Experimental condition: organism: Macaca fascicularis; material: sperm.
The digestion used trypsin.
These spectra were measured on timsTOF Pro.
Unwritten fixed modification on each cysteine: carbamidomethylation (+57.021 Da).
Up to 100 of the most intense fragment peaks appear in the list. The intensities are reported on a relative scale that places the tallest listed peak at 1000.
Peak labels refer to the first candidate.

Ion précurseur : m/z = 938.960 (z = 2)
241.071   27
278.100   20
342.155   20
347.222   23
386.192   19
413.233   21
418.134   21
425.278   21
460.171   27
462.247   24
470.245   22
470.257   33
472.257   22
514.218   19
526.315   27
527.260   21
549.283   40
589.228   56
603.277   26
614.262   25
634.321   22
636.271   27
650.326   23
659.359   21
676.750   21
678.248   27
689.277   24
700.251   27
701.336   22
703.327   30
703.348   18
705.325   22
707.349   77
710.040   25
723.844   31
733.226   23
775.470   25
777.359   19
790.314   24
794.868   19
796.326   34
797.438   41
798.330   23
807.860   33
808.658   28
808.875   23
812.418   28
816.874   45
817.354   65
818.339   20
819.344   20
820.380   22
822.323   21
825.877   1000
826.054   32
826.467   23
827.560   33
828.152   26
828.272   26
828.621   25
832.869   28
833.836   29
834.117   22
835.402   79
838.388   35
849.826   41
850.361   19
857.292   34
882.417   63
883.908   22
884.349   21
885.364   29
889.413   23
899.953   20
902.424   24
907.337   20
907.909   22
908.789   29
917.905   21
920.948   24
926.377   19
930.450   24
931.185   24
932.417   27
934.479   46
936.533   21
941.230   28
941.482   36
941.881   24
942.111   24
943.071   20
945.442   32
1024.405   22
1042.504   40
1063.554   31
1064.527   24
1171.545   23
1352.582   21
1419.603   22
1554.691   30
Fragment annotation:
* 347.222 = y3
* 462.247 = y4
* 549.283 = y5
* 650.326 = y6
* 707.349 = y7
* 835.402 = y8
* 934.479 = y9
* 777.359 = y14(2+)
* 825.877 = y15(2+)
* 882.417 = y16(2+)
* 425.278 = b4
* 526.315 = b5
* 1042.504 = b9
* 816.874 = y15-H2O(2+)
* 817.354 = y15-NH3(2+)
* 930.450 = parent-NH3(2+)
* 413.233 = IPTT internal
* 418.134 = CEQ internal
Sequences that fit:
  IIPTTCEQVQGTSDLSK (99%)
Modifications: only the fixed ones
Monoisotopic mass: 1875.9248 Da
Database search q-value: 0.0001
Specificity: one end was not made by the enzyme